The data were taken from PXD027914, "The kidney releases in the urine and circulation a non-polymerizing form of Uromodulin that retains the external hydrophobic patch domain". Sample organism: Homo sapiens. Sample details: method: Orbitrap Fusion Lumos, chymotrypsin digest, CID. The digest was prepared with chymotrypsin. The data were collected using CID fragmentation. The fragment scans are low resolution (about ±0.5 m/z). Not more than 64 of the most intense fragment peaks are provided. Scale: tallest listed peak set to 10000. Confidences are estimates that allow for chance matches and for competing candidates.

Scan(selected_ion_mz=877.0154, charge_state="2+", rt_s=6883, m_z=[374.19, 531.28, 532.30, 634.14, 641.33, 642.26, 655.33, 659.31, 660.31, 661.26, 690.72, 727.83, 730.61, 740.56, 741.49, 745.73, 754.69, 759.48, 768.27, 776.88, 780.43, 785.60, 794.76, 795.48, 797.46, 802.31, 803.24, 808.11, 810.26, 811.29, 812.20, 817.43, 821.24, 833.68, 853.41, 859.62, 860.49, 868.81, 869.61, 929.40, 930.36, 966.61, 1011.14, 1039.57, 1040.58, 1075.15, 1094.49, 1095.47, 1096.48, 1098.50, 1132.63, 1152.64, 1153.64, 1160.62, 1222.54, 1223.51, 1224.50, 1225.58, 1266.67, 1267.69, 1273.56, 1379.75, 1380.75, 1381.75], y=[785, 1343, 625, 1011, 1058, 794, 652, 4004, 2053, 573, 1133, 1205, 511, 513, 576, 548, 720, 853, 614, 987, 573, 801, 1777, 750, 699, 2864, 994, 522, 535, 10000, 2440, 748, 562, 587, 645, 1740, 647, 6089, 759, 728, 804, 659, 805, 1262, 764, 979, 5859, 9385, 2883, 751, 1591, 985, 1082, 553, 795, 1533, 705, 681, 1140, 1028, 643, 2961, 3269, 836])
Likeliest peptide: LADEIIIRDLNIKIN
Est. probability: 0.99
PTMs: none
Elemental formula: C78H137N21O24
Precursor mass error: +1.0 ppm
Matched intensity: 29%
Protein match: Uromodulin (UMOD, P07911)
Position in protein: 408-422
Measured neutral mass: 1752.016 Da
Residues whose order the peaks leave open: L1-D3, E4-I6, R8-D9, K13-I14
Peak labels: 374.19: y3, 655.33: b6, 727.83: y12++, 768.27: b7, 811.29: b14++, 868.81: prec-NH3++, 1039.57: b9, 1040.58: b9 isotope, 1098.50: y9, 1152.64: b10, 1266.67: b11, 1267.69: b11 isotope, 1379.75: b12